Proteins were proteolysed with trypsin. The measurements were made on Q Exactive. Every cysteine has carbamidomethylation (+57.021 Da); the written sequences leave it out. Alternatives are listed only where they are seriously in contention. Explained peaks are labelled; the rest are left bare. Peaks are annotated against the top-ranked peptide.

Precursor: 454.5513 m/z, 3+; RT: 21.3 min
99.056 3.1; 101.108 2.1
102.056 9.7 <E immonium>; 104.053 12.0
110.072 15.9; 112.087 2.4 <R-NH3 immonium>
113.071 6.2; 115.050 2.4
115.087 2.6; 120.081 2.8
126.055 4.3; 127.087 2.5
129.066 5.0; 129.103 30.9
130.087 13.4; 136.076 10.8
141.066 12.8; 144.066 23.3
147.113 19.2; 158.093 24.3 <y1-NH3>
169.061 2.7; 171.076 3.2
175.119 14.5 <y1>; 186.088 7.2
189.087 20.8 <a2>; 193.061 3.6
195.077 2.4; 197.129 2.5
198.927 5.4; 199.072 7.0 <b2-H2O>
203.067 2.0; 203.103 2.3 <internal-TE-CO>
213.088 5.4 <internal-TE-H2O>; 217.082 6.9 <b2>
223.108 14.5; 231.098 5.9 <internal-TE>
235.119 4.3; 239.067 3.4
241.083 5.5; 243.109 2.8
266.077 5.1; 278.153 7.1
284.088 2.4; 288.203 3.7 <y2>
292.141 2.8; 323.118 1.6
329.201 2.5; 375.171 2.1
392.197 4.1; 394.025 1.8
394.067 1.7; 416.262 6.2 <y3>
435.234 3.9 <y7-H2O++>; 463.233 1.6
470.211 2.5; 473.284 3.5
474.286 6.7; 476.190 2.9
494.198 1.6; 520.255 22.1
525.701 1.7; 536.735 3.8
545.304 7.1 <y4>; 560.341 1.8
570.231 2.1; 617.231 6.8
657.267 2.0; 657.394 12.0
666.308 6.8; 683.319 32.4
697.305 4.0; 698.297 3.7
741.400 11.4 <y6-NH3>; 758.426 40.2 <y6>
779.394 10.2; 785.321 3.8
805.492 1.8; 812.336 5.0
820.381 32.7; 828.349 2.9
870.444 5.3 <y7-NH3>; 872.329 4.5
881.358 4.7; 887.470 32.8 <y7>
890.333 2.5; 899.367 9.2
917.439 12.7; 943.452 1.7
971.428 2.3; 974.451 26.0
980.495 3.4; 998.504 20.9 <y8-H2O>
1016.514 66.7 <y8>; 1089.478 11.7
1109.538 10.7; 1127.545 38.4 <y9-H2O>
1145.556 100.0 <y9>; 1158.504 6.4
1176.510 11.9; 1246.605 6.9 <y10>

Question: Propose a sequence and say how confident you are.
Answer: DTEEEGREQLR, 90%

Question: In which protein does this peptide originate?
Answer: 1-deoxy-D-xylulose 5-phosphate reductoisomerase (dxr, A0A0B7GUM0, Treponema phagedenis), residues 61 to 71.

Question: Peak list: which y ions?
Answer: y1, y2, y3, y4, y6, y7, y8, y9 and y10.

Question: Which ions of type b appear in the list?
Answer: b2.